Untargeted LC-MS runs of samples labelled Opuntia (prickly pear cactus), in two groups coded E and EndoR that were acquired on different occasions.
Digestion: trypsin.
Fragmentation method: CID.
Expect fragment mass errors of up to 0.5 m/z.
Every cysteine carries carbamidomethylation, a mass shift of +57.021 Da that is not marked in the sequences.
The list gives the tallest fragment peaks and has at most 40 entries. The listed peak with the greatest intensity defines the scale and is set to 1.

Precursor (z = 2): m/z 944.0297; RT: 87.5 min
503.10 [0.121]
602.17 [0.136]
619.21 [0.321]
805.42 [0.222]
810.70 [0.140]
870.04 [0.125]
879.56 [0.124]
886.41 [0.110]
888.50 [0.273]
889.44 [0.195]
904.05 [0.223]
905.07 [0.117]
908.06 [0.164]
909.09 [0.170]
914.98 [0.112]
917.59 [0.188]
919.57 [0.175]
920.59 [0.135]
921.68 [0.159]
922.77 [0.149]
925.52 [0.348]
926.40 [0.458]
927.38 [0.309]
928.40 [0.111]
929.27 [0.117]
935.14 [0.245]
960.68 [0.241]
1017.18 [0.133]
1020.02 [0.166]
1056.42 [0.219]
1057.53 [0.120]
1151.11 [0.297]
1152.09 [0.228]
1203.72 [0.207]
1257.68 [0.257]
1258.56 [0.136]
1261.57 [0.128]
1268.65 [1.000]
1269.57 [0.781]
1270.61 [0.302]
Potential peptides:
- QLDYVPATIVALEEVVK, 90%
Modified residues: none | Molecular formula: C87H143N19O27 | Precursor error: +2.5 ppm | Cleavages seen: 3 of 16 | Residues the ladder does not order: Q1-V5, P6-T8, V10-K17
Peaks accounted for: b4-NH3 = 503.10, b5-NH3 = 602.17, b5 = 619.21, y8 = 886.41, b8 = 888.50, b8 iso1 = 889.44, parent-H2O 2+ = 935.14, y12 = 1268.65, y12 iso1 = 1269.57